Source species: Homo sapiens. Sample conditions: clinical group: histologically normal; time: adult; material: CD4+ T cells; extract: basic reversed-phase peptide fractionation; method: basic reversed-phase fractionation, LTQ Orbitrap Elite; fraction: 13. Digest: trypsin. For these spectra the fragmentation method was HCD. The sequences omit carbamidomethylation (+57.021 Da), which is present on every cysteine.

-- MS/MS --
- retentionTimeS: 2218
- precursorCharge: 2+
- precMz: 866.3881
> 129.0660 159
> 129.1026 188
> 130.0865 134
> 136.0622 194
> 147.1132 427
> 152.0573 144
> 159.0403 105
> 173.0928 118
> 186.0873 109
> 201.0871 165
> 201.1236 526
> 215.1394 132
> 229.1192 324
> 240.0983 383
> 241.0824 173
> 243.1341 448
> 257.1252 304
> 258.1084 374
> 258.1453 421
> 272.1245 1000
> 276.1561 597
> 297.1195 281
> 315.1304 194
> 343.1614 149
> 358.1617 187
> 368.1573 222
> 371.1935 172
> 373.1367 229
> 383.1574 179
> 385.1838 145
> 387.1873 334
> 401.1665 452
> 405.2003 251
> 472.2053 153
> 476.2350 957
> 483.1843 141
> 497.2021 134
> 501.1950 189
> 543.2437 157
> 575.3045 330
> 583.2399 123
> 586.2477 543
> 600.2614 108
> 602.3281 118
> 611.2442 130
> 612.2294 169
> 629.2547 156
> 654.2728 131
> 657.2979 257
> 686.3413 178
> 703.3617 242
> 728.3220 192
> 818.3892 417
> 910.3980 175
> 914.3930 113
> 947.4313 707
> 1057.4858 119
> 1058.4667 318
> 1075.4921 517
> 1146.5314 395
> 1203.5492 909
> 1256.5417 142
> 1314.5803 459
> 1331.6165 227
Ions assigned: y1 +K (147.1132) | y2 +E (276.1561) | y3 +E (405.2003) | y4 +A (476.2350) | y5 +V (575.3045) | y6 +Q (703.3617) | y7 +D (818.3892) | y8 +E (947.4313) | y9 +Q (1075.4921) | y10 +A (1146.5314) | y11 +G (1203.5492) | y12 +Q (1331.6165) | b1 +[+43.0058]-D (159.0403) | b2 +L (272.1245) | b3 +E (401.1665) | b5 +QG (586.2477) | b8 +AQE (914.3930) | b11 +DQV (1256.5417) | y1-H2O (129.1026) | y1-NH3 (130.0865) | y2-H2O (258.1453) | y3-H2O (387.1873) | y6-NH3 (686.3413) | y9-H2O (1057.4858) | y9-NH3 (1058.4667) | y12-NH3 (1314.5803) | y12-H2O²⁺ (657.2979) | b3-H2O (383.1574) | internal-GA (129.0660) | internal-AE-CO (173.0928) | internal-QG (186.0873) | internal-AE (201.0871) | internal-LE-CO (215.1394) | internal-EQ-H2O (240.0983) | internal-LE (243.1341) | internal-QGA (257.1252) | internal-EQ (258.1084) | internal-EQG-H2O (297.1195) | internal-EQG (315.1304) | internal-DQV (343.1614) | internal-LEQ (371.1935) | internal-QED (373.1367) | internal-QGAQ (385.1838) | internal-EDQV (472.2053) | internal-QEDQ (501.1950)
Interpretation: [+43.0058]-DLEQGAQEDQVAEEK
Reliability: secure
Chemical formula: C69H110N20O32
Theoretical neutral mass: 1730.7595 Da
Precursor mass error: +1.2 ppm
Cleavages seen: 14 of 14
Protein: Rho GTPase-activating protein 30 (ARHGAP30, Q7Z6I6)
Protein positions: 768-782
Precursor neutral mass: 1730.762 Da
Stretches of unproven order: none